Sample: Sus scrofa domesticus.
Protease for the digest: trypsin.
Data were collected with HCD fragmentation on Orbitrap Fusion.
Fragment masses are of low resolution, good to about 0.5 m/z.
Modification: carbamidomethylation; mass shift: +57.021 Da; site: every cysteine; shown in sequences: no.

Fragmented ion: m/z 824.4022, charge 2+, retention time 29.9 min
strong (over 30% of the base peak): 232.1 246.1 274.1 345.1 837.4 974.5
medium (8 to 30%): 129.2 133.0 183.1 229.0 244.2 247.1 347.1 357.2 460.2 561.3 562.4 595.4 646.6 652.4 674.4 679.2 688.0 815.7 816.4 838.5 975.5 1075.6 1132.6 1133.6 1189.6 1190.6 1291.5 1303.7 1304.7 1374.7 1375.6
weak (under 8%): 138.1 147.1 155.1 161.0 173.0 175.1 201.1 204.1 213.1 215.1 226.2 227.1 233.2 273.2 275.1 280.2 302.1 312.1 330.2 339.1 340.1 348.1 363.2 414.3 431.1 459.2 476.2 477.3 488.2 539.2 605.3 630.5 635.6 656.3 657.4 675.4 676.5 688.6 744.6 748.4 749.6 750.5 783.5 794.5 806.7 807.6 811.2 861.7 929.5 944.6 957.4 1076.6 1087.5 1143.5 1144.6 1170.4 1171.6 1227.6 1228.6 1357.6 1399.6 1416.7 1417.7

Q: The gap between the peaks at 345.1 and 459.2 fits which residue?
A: Spacing 114.1 -> asparagine (N), residue mass 114.0.

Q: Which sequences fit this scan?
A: CLANGGTHYITLDGR [secure]

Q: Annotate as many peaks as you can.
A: {"a1": 133.0, "y1": 175.1, "y2-NH3": 215.1, "y2": 232.1, "a2": 246.1, "b2": 274.1, "y3-NH3": 330.2, "b3": 345.1, "y3": 347.1, "b4": 459.2, "y4": 460.2, "a5": 488.2, "y5": 561.3, "y5 isotope": 562.4, "y11++": 595.4, "y12++": 652.4, "y6": 674.4, "y6 isotope": 675.4, "y13++": 688.0, "precursor-H2O++": 815.7, "precursor-NH3++": 816.4, "y7": 837.4, "y7 isotope": 838.5, "y8": 974.5, "y8 isotope": 975.5, "y9": 1075.6, "y9 isotope": 1076.6, "b10": 1087.5, "y10": 1132.6, "y10 isotope": 1133.6, "y11": 1189.6, "y11 isotope": 1190.6, "y12": 1303.7, "y12 isotope": 1304.7, "y13-NH3": 1357.6, "y13": 1374.7, "y13 isotope": 1375.6, "b13-NH3": 1399.6, "b13": 1416.7, "b13 isotope": 1417.7}